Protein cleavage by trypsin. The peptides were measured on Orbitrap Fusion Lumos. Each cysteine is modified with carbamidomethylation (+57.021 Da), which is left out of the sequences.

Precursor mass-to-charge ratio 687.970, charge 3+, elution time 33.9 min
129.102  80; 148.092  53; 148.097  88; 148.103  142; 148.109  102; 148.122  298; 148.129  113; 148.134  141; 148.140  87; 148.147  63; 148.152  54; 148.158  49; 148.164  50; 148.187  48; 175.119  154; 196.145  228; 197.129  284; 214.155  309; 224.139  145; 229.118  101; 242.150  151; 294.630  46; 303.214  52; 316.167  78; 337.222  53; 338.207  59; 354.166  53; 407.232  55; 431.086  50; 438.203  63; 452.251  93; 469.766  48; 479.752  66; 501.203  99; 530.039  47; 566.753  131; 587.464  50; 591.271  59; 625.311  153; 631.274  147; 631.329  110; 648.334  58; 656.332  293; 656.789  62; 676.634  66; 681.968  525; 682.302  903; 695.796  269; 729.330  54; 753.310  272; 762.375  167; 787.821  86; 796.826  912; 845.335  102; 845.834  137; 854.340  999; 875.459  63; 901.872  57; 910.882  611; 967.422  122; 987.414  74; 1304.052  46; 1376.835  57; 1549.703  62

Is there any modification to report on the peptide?
No modification to report.

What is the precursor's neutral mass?
2060.888 Da, the result of (m/z minus 1.00728) times 3.

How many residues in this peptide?
Peptide length = 17 residues.

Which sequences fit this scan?
QLLDSDEEQEEDEGRNR
Assignment confidence: 99%

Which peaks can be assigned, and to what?
175.119: y(1), 214.155: a(2), 224.139: b(2)-H2O, 229.118: internal LD, 242.150: b(2), 316.167: y(5) 2+, 337.222: b(3)-H2O, 338.207: b(3)-NH3, 438.203: y(7) 2+, 452.251: b(4)-H2O, 566.753: y(9) 2+, 631.274: y(10) 2+, 631.329: y(5), 681.968: p-H2O 3+, 682.302: p-NH3 3+, 695.796: y(11) 2+, 729.330: y(6)-NH3, 753.310: y(12) 2+, 787.821: y(13)-H2O 2+, 796.826: y(13) 2+, 845.335: y(14)-H2O 2+, 845.834: y(14)-NH3 2+, 854.340: y(14) 2+, 901.872: y(15)-H2O 2+, 910.882: y(15) 2+, 967.422: y(16) 2+, 987.414: y(8)-NH3

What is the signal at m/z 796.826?
That's y(13) 2+ at m/z 796.826, in other words the last 13 residues (SDEEQEEDEGRNR), charge 2+.

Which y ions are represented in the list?
y1, y5, y7, y9, y10, y11, y12, y13, y14, y15 and y16.

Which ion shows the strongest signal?
mz=854.340; ion=y(14) 2+; description=the last 14 residues (DSDEEQEEDEGRNR), charge 2+

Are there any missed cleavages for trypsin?
1: after R15.